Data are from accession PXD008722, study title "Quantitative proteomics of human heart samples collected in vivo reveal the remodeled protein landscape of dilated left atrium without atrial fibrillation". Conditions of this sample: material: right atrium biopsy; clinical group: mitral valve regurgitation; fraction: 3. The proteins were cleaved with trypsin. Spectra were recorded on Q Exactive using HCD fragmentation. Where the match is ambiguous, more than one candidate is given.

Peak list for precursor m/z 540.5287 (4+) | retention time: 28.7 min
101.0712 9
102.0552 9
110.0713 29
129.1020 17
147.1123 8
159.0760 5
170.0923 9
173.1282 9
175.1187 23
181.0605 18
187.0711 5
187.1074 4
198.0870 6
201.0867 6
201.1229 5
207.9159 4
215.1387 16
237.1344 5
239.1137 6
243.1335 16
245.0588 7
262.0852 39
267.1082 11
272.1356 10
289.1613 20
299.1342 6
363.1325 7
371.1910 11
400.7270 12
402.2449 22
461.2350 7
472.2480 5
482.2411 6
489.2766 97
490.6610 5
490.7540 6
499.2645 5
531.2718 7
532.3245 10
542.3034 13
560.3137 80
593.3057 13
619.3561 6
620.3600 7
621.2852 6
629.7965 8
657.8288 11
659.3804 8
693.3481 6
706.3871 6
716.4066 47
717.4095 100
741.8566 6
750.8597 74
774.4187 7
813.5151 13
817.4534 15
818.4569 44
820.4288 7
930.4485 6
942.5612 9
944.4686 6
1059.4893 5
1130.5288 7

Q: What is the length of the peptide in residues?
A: Residue count: 20.

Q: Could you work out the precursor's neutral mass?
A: 2158.086 Da = 4 × (m/z − 1.00728).

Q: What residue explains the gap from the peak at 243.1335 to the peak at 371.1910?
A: A gap of 128.0575 fits glutamine (Q), residue mass 128.0586.

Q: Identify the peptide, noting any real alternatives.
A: LEQAEKKATDAEADVASLNR
Estimated confidence: high, 99%

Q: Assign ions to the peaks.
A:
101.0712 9 Q immonium
102.0552 9 E immonium
110.0713 29 ?
129.1020 17 ?
147.1123 8 ?
159.0760 5 internal-AS
170.0923 9 ?
173.1282 9 internal-SL-CO
175.1187 23 y1
181.0605 18 ?
187.0711 5 internal-DA
187.1074 4 ?
198.0870 6 ?
201.0867 6 internal-AE
201.1229 5 internal-SL
207.9159 4 ?
215.1387 16 a2
237.1344 5 ?
239.1137 6 ?
243.1335 16 b2
245.0588 7 ?
262.0852 39 ?
267.1082 11 ?
272.1356 10 y2-NH3
289.1613 20 y2
299.1342 6 ?
363.1325 7 ?
371.1910 11 b3
400.7270 12 ?
402.2449 22 y3
461.2350 7 ?
472.2480 5 y4-NH3
482.2411 6 ?
489.2766 97 y4
490.6610 5 ?
490.7540 6 ?
499.2645 5 ?
531.2718 7 ?
532.3245 10 ?
542.3034 13 y5-H2O
560.3137 80 y5
593.3057 13 b11(2+)
619.3561 6 ?
620.3600 7 ?
621.2852 6 ?
629.7965 8 ?
657.8288 11 b12(2+)
659.3804 8 y6
693.3481 6 b13(2+)
706.3871 6 ?
716.4066 47 ?
717.4095 100 ?
741.8566 6 b14-H2O(2+)
750.8597 74 b14(2+)
774.4187 7 ?
813.5151 13 ?
817.4534 15 ?
818.4569 44 ?
820.4288 7 ?
930.4485 6 ?
942.5612 9 ?
944.4686 6 ?
1059.4893 5 ?
1130.5288 7 ?
Probable co-eluting peptide: NM(+15.99)TPSPFLR (2+, m/z 539.77): 262.09 -> b2, 363.13 -> b3, 532.32 -> y4, 619.36 -> y5, 716.41 -> y6, 817.45 -> y7